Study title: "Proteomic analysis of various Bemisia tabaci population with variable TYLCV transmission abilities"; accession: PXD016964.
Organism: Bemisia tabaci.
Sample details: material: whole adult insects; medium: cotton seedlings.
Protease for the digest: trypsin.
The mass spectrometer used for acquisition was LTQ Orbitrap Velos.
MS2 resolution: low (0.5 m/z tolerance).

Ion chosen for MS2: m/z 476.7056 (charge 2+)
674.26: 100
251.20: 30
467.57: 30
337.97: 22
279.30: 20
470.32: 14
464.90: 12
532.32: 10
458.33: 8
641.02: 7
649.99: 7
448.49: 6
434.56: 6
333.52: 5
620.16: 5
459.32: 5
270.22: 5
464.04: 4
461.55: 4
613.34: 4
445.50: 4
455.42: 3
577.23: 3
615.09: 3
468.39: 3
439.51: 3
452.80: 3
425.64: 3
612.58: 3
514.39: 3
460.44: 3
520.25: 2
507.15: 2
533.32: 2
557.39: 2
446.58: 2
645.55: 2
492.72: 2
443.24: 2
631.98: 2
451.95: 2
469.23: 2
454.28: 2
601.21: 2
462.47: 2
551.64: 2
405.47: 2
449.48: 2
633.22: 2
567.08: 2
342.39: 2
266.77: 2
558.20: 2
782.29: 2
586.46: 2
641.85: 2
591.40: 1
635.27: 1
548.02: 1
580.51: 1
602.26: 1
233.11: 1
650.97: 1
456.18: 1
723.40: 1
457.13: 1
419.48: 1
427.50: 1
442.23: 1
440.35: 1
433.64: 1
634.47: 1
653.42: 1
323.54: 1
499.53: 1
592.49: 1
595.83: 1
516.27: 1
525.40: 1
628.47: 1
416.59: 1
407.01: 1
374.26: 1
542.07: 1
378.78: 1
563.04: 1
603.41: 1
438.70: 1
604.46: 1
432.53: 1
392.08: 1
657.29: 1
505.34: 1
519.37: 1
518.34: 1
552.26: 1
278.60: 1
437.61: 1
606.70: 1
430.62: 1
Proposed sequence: DYPEDWK 95%
PTMs: none
Precursor error: -0.8 ppm
Cleavages seen: 4 of 6
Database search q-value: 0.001
Measured neutral mass: 951.397 Da
Peak assignments: 674.26 y(5) | 251.20 a(2) | 467.57 precursor-H2O++ | 337.97 y(5)++ | 279.30 b(2) | 448.49 y(3) | 620.16 b(5) | 577.23 y(4) | 449.48 y(3) iso1